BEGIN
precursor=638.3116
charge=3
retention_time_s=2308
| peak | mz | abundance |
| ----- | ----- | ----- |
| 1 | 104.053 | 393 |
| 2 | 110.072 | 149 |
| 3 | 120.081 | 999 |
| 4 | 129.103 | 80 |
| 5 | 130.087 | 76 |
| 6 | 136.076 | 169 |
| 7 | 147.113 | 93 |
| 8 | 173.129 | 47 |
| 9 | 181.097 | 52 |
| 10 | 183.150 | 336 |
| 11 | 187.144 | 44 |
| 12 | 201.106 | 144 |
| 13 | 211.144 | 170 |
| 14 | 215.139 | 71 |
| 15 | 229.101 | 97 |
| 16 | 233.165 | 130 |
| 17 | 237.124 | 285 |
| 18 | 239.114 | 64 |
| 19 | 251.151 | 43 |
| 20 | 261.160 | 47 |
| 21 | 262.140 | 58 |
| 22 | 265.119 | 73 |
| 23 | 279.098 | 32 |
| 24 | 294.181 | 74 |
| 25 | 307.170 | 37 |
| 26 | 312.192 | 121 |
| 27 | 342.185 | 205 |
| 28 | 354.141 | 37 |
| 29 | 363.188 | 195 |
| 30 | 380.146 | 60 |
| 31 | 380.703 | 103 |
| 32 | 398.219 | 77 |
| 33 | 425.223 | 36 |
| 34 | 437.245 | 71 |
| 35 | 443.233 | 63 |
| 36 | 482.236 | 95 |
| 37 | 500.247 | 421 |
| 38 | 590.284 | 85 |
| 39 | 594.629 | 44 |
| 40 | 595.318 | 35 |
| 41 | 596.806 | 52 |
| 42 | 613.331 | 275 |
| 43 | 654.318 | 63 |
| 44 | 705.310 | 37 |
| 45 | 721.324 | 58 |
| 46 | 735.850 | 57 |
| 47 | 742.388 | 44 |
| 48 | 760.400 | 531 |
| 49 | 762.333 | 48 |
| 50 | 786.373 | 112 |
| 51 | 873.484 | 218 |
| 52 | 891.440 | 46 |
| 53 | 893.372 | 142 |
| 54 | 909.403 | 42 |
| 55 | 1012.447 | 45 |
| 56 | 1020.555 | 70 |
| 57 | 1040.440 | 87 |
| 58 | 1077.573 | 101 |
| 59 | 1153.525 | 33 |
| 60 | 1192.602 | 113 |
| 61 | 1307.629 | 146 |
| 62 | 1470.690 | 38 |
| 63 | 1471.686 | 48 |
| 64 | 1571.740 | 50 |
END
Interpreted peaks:
ion	m/z
y1 +K	147.113
y2 +D	262.140
y3 +T	363.188
y4 +H	500.247
y5 +I	613.331
y5++	307.170
y6 +F	760.400
y6++	380.703
y7 +L	873.484
y7++	437.245
y8 +F	1020.555
y9 +G	1077.573
y10 +N(+0.98)	1192.602
y10++	596.806
y11 +D	1307.629
y11++	654.318
y12 +Y	1470.690
y12++	735.850
y13 +T	1571.740
y13++	786.373
y15++ +PI	891.440
y15+++	594.629
b2 +MP	229.101
b3 +I	342.185
b4 +T	443.233
b6 +YD	721.324
b8 +N(+0.98)G	893.372
b9 +F	1040.440
b10 +L	1153.525
y1-H2O	129.103
y1-NH3	130.087
y4-H2O	482.236
y5-H2O	595.318
y6-H2O	742.388
b4-H2O	425.223
a2	201.106
a9	1012.447
internal-PI-CO	183.150
internal-IT-CO	187.144
internal-PI	211.144
internal-IT	215.139
internal-FL-CO	233.165
internal-TY-CO	237.124
internal-HT	239.114
internal-IH	251.151
internal-FL	261.160
internal-TY	265.119
internal-YD	279.098
internal-PIT-H2O	294.181
internal-PIT	312.192
internal-HTD	354.141
internal-TYD	380.146
internal-FIH	398.219
internal-PITYD	590.284
internal-PITYDN(+0.98)	705.310
immonium M	104.053
immonium H	110.072
immonium F	120.081
immonium Y	136.076
y12 isotope	1471.686
First choice: MPITYDN(+0.98)GFLFIHTDK
Match probability: 99%
Modified residues: deamidation on N7
Precursor error: +2.8 ppm
Backbone bonds with an ion: 15 of 15
Protein match: Complement C5 (C5, P01031)
Location: 117-132
Species: Homo sapiens
Neutral mass: 1911.913 Da
Order not fixed by the main ion series: none

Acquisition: Source organism: Homo sapiens. Conditions of this sample: material: blood plasma. The peptides come from proteins digested with trypsin. Fragmentation by HCD.